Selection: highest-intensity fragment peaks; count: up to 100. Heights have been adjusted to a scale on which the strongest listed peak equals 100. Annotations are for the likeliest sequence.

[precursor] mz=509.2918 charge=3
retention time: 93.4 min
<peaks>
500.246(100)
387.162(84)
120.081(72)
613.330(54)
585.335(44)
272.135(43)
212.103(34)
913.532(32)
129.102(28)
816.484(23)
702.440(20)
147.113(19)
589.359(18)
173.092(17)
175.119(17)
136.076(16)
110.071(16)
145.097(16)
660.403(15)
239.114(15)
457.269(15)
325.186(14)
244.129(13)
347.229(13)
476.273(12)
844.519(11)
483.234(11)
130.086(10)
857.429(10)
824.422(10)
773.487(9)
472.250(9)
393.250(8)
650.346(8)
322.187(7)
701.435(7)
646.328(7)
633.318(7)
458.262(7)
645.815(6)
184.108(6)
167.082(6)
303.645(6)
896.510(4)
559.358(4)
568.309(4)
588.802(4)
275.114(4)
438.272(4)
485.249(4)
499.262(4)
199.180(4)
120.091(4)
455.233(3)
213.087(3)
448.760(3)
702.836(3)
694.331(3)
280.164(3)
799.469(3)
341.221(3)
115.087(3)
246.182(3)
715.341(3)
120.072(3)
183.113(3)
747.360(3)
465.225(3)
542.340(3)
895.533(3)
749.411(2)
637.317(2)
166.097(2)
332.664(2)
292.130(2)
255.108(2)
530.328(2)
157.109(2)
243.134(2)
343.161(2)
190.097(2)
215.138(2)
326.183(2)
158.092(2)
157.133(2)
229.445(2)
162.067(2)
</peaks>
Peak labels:
ion	m/z
y1	147.113
y2	246.182
y3	347.229
y4	476.273
y5	589.359
y6	702.440
y7	816.484
y8	913.532
y8^2+	457.269
b2	272.135
b3	387.162
b4	500.246
b5	613.330
b7	824.422
y1-H2O	129.102
y1-NH3	130.086
y4-H2O	458.262
y8-H2O	895.533
y8-NH3	896.510
y8-NH3^2+	448.760
b2-NH3	255.108
a4	472.250
a5	585.335
PN-CO internal	184.108
PN internal	212.103
LE-CO internal	215.138
LE internal	243.134
IPN internal	325.186
LIPN internal	438.272
Interpretation: RN(+0.98)DLIPNLLETVK
Posterior probability: 0.99
Monoisotopic mass: 1524.8512 Da | Precursor error: +1.6 ppm | Explained intensity: 60% | Cleavages seen: 11 of 12 | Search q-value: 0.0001 | Species: Streptococcus mutans | Order not fixed by the main ion series: R1-N2

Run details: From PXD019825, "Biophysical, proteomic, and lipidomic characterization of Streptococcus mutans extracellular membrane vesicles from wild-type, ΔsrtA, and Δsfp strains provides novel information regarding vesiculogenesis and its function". The material is from Streptococcus mutans serotype C. Experimental condition: material: cytoplasmic membrane; medium: Terleckyj defined medium; genotype: srtA deletion. Digestion protease: trypsin. Acquisition instrument: Q Exactive HF.